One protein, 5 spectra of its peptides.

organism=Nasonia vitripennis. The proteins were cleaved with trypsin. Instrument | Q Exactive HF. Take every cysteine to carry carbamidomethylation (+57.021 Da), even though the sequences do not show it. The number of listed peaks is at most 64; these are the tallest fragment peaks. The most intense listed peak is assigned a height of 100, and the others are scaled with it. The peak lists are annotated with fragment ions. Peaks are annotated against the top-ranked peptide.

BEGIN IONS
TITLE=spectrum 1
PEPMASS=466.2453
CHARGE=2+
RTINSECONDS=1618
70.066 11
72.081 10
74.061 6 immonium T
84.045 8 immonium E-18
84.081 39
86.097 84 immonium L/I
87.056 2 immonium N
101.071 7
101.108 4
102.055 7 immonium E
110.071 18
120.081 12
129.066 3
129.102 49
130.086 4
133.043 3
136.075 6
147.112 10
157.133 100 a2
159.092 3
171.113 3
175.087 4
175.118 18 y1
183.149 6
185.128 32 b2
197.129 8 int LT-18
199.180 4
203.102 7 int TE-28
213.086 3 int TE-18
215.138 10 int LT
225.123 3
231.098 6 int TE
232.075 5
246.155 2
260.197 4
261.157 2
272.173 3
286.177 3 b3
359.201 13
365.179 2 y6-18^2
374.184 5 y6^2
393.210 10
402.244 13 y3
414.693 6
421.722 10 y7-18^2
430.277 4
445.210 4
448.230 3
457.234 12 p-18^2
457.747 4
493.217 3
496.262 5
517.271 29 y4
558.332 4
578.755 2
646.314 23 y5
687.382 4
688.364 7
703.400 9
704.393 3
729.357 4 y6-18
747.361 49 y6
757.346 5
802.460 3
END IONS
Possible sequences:
* ALTEDNLR | 0.99

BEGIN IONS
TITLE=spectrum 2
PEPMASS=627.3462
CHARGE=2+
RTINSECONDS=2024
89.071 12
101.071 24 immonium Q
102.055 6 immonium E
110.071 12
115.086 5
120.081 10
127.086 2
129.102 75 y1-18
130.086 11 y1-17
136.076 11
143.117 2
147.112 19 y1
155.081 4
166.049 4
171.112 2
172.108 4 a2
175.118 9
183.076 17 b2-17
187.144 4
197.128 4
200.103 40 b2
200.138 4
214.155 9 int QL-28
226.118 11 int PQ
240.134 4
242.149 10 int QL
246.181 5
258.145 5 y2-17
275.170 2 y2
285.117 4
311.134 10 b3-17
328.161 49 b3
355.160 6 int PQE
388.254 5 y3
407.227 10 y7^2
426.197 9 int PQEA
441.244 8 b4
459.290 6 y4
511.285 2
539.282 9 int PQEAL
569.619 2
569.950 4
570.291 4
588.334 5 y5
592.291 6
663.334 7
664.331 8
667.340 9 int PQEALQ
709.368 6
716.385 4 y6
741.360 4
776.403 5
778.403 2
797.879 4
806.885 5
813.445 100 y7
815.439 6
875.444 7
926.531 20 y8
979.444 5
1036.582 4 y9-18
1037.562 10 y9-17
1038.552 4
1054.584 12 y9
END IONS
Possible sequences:
* AQQLPQEALQK | 0.99

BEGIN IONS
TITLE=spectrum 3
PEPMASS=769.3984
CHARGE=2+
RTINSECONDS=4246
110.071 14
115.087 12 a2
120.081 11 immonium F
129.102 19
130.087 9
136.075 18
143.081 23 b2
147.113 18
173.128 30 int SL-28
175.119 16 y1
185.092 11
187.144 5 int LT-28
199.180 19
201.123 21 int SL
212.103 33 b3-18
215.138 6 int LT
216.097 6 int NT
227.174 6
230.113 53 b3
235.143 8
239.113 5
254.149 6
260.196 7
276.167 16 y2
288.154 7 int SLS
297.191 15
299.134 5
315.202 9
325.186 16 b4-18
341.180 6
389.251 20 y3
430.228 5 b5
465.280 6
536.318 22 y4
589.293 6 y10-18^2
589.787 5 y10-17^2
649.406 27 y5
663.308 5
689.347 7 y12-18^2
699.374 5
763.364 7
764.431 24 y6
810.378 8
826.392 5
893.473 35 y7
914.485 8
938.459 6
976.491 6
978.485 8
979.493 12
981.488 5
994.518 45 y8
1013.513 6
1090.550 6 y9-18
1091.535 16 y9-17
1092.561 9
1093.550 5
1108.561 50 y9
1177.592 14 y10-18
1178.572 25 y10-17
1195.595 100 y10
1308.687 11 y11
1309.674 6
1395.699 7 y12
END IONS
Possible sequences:
* AASLSNTEDLFLTR | 0.99

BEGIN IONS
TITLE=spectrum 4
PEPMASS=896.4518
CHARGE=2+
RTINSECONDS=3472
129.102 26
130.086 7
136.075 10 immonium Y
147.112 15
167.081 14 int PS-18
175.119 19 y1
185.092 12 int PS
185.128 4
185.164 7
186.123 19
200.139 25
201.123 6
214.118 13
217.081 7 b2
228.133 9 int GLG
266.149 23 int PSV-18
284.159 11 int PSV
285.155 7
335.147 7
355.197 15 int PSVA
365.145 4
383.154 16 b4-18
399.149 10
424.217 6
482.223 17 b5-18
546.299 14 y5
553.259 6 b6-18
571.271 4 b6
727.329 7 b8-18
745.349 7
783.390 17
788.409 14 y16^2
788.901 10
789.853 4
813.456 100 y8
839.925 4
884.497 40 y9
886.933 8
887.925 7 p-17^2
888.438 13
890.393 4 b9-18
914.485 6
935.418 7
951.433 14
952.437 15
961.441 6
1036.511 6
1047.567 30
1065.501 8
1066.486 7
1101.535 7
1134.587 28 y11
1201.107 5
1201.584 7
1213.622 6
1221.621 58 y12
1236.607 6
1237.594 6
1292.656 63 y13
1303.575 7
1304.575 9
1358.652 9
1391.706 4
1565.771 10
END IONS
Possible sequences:
* DTPSVASSYAPGLGQSVR | 0.99

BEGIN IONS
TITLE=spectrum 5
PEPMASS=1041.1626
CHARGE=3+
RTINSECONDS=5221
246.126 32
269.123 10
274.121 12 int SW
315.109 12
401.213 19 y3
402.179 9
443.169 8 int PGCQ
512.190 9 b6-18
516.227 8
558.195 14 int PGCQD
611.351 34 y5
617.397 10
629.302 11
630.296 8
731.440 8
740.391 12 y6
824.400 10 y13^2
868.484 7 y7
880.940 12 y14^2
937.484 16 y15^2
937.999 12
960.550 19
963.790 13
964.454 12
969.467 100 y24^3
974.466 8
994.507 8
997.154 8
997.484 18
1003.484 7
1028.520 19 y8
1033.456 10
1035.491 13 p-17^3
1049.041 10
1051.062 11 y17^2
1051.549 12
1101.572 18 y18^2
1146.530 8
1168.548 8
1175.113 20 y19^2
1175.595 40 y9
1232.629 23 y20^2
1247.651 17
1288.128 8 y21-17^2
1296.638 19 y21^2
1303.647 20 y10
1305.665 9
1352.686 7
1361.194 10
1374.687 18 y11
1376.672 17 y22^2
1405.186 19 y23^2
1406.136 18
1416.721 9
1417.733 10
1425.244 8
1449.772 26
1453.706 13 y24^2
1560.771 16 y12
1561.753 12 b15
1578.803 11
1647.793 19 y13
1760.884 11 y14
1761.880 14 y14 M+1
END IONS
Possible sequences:
* GGTPGCQDFTNLLLSWAQFCKEPLPER | 0.99

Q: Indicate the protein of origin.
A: Signal transducer and activator of transcription (100121885, A0A7M7QWY5).

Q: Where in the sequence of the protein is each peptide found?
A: AQQLPQEALQK (7-17), AASLSNTEDLFLTR (72-85), ALTEDNLR (531-538), GGTPGCQDFTNLLLSWAQFCKEPLPER (547-573), DTPSVASSYAPGLGQSVR (762-779).

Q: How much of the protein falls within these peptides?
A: The peptides include 78 of the 825 residues of the protein (9%).